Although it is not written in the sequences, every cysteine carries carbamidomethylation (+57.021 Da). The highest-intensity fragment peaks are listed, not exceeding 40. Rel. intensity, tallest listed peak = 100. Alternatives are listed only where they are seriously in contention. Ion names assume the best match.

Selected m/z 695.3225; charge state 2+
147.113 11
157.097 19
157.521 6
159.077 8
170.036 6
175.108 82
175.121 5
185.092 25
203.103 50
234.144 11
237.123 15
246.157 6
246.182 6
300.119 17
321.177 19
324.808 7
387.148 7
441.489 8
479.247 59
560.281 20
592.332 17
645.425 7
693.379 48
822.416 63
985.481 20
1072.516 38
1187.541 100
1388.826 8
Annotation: 147.113: y1 +K; 234.144: y2 +S; 321.177: y3 +S; 479.247: y5 +GT; 592.332: y6 +I; 693.379: y7 +T; 822.416: y8 +E; 985.481: y9 +Y; 1072.516: y10 +S; 1187.541: y11 +D; 203.103: b2 +TT; 185.092: b2-H2O; 300.119: b3-H2O; 387.148: b4-H2O; 175.108: a2; 159.077: internal GT
Top hit: TTDSYETIGTSSK 0.99
Modified residues: none; Formula: C57H92N14O26; Theoretical neutral mass: 1388.6307 Da; Share of listed intensity explained: 84%; Organism: Caenorhabditis elegans; Neutral mass: 1388.630 Da

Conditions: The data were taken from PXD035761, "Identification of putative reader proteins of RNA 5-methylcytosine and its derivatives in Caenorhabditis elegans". The sample was obtained from Caenorhabditis elegans. Recorded for this sample: material: whole worm lysate, RNA bait pulldown; time: gravid adult; medium: NGM plates with E. coli HB101. Proteolysis: trypsin. The instrument used was Q Exactive. The software merged each recognised isotope cluster into one peak at charge 1.